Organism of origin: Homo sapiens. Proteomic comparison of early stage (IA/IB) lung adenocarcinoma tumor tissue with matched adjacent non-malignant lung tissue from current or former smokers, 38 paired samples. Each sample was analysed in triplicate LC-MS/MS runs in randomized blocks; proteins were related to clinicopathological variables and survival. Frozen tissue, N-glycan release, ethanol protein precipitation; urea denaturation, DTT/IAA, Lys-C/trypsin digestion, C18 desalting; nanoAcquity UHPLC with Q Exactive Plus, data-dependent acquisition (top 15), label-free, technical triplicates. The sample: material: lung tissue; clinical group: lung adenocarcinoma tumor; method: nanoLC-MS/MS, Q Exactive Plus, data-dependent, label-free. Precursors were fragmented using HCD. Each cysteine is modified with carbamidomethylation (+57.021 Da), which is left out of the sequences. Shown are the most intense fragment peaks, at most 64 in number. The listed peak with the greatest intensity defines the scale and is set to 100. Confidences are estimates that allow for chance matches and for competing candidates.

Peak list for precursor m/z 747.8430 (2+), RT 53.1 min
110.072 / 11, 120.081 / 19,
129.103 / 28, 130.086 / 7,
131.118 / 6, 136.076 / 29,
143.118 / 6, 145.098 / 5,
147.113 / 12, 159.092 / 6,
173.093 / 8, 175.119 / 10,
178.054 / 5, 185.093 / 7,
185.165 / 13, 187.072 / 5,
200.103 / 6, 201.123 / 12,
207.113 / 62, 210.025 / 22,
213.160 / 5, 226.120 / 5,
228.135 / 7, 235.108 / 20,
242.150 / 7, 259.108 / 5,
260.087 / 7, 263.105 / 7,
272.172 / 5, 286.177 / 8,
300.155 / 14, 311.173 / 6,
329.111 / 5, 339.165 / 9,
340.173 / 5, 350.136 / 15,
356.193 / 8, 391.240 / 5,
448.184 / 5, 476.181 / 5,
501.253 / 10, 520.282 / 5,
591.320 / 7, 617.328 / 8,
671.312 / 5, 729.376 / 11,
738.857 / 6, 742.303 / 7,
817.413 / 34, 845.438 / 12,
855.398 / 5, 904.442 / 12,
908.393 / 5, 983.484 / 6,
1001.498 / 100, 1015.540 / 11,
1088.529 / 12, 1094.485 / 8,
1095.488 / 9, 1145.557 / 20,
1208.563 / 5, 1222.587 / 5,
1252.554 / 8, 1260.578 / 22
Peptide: SFDGSPSPEAEMLK
Chance of being right: 0.99
Modified residues: none | Molecular formula: C64H99N15O24S | Theoretical neutral mass: 1493.6708 Da | Bond coverage: 10 of 13 | Protein match: Indolethylamine N-methyltransferase (INMT, O95050) | Protein positions: 26-39 | Residues whose order the peaks leave open: S1-F2, P8-E9, M12-L13
Peak annotations: 120.08 immonium F | 129.10 y1-H2O | 130.09 y1-NH3 | 147.11 y1 | 185.09 int(SP) | 207.11 a2 | 235.11 b2 | 260.09 int(DGS) | 263.11 int(FD) | 350.14 b3 | 391.24 y3 | 476.18 b5-H2O | 501.25 y9(2+) | 520.28 y4 | 591.32 y5 | 671.31 int(PEAEML) | 817.41 y7 | 904.44 y8 | 983.48 y9-H2O | 1001.50 y9 | 1088.53 y10 | 1145.56 y11 | 1260.58 y12